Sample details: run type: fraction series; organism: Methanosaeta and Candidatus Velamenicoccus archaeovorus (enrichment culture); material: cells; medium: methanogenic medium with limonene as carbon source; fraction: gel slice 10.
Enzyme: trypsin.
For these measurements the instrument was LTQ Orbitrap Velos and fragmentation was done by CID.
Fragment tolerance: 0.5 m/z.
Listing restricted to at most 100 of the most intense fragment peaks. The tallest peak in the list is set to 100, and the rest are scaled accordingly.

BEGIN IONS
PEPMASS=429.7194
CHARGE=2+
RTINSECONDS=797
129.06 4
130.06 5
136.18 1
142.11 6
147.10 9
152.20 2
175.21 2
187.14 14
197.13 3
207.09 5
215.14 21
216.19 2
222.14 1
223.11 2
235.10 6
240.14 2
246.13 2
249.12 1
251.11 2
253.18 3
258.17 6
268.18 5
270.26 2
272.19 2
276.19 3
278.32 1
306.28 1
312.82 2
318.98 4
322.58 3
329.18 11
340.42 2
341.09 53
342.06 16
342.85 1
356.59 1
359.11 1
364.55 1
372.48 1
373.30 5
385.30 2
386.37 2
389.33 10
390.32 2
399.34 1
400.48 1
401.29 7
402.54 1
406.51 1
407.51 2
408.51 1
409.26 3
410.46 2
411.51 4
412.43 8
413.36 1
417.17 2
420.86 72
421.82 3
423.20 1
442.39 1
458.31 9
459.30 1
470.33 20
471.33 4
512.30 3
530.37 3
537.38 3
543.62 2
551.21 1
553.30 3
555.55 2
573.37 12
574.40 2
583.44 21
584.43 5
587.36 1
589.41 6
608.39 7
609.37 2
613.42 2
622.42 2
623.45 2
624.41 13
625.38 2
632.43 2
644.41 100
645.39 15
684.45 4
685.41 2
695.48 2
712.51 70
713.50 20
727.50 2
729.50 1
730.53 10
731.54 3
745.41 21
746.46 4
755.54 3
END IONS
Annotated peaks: 272.19 [y2], 329.18 [y3], 458.31 [y4], 573.37 [y5], 644.41 [y6], 745.41 [y7], 215.14 [b2], 401.29 [b4], 530.37 [b5], 684.45 [b7], 197.13 [b2-H2O], 268.18 [b3-H2O], 512.30 [b5-H2O], 187.14 [a2], 258.17 [a3], 420.86 [p-H2O²⁺], 459.30 [y4 isotope], 574.40 [y5 isotope], 645.39 [y6 isotope], 685.41 [b7 isotope], 746.46 [y7 isotope]
Peptide call: ITADEGPR
Reliability: 99%
Formula: C35H59N11O14; Calculated monoisotopic mass: 857.4243 Da; Mass error: -0.1 ppm; Bonds covered: 7 of 7; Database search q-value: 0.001; Neutral mass: 857.424 Da; Stretches of unproven order: none